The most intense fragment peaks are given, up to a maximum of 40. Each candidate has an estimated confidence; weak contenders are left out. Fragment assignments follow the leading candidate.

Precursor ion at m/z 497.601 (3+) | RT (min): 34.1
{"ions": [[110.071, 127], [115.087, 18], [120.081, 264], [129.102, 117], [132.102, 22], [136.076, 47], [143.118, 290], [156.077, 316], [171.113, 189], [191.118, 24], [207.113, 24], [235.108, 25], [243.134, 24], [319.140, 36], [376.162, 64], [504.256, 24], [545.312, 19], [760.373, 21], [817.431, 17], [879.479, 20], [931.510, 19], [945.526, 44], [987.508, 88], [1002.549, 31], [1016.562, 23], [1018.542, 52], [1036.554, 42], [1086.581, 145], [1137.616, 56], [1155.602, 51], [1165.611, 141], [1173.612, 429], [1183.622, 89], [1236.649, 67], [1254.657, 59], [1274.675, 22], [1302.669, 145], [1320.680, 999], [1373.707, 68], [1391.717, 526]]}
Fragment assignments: 156.077 [y1] | 319.140 [y2] | 376.162 [y3] | 504.256 [y4] | 760.373 [y7] | 987.508 [y9] | 1086.581 [y10] | 1173.612 [y11] | 1320.680 [y12] | 1391.717 [y13] | 171.113 [b2] | 1155.602 [y11-H2O] | 1302.669 [y12-H2O] | 1373.707 [y13-H2O] | 143.118 [a2] | 207.113 [internal FS-CO] | 235.108 [internal FS] | 110.071 [imm H] | 120.081 [imm F] | 136.076 [imm Y]
Match: VAFSVARAGQKGYH - 99%
PTMs: none
Elemental formula: C67H103N21O18
Theoretical neutral mass: 1489.7790 Da
Bond coverage: 10 of 13
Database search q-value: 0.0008
From protein: Large ribosomal subunit protein uL3 (RPL3, P39023)
Location: 262-275
Protein's organism: Homo sapiens
Measured neutral mass: 1489.781 Da

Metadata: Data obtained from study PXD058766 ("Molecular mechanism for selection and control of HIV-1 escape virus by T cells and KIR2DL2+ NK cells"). Species listed for the study: Homo sapiens and Human immunodeficiency virus 1. Conditions of this sample: strain: CD4.221-C*12:02; material: B lymphoblastoid cells; treatment: HIV-1 NL4-3 PolV472A infection; genotype: virus Pol V472A mutant; time: 3 days post infection; extract: HLA class I peptides (W6/32 immunoprecipitation); fraction: odd fraction pool. These peptides were analyzed without prior protease digestion. Instrument = Q Exactive HF.